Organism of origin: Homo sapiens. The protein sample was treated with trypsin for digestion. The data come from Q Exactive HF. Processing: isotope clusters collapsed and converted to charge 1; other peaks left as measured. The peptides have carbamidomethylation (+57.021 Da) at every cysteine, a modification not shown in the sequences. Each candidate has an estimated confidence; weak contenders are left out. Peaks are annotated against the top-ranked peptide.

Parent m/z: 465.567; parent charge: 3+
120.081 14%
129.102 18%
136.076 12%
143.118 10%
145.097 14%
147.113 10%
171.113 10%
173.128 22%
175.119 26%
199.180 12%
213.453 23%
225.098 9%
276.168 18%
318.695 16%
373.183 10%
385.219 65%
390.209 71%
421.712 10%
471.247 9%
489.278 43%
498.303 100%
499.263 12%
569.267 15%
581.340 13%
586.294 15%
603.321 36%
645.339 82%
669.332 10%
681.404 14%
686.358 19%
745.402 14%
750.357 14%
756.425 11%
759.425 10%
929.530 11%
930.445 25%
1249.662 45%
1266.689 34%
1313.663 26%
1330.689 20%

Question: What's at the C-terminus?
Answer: Residue: arginine (R).

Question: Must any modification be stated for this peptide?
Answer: Yes. To report: oxidation on M5 and oxidation on M6.

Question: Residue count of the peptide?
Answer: 11 residues.

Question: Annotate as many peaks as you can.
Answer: 175.119 -> y1 +R | 276.168 -> y2 +T | 390.209 -> y3 +N | 489.278 -> y4 +V | 603.321 -> y5 +N | 750.357 -> y6 +M[Oxidation] | 385.219 -> b3 +RLD | 498.303 -> b4 +L | 645.339 -> b5 +M[Oxidation] | 373.183 -> y3-NH3 | 586.294 -> y5-NH3 | 686.358 -> y6-CH4SO | 581.340 -> b5-CH4SO

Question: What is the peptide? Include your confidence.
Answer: RLDLM[Oxidation]M[Oxidation]NVNTR - 99%

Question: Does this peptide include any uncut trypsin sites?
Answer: Number missed: 1, directly after R1.

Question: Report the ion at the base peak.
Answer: The peak at m/z 498.303 belongs to b4, i.e. the first 4 residues (RLDL), charge 1+.